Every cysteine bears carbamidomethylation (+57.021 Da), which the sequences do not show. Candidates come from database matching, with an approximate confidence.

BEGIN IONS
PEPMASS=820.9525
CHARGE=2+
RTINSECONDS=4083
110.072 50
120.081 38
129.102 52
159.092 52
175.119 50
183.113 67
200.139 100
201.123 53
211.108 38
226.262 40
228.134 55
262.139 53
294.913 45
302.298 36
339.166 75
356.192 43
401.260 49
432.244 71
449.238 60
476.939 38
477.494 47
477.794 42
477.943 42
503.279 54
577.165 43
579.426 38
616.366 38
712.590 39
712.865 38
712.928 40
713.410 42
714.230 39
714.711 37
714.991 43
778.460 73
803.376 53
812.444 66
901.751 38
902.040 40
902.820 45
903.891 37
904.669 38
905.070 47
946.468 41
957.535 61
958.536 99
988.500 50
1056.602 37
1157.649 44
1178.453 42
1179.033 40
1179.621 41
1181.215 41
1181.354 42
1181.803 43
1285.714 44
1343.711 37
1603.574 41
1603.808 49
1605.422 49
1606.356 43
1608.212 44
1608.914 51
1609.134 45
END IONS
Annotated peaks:
| m/z | ion |
|---|---|
| 262.139 | y2 +DK |
| 432.244 | y4 +GL |
| 503.279 | y5 +A |
| 616.366 | y6 +L |
| 957.535 | y9 +NVQ |
| 1056.602 | y10 +V |
| 1157.649 | y11 +T |
| 1285.714 | y12 +Q |
| 228.134 | b2 +QV |
| 356.192 | b3 +Q |
| 129.102 | y1-H2O |
| 211.108 | b2-NH3 |
| 339.166 | b3-NH3 |
| 200.139 | a2 |
| 812.444 | parent-NH3++ |
Interpretation: QVQQTVNVQLAGLDK
Confidence in the match: secure
Runners-up: none
Modifications: none
Theoretical neutral mass: 1639.8893 Da
Mass error: +0.7 ppm
Share of listed intensity explained: 27%
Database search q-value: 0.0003
Residues whose order the peaks leave open: Q1-V2, N7-Q9, G12-L13, D14-K15

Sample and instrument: Organism(s): Phaffia rhodozyma. Sample details: strain: CBS 6938; material: cells; time: 12 h culture; extract: K-ε-GG ubiquitin remnant peptide enrichment. The protease here was trypsin. Recorded with HCD fragmentation (instrument: Q Exactive HF-X).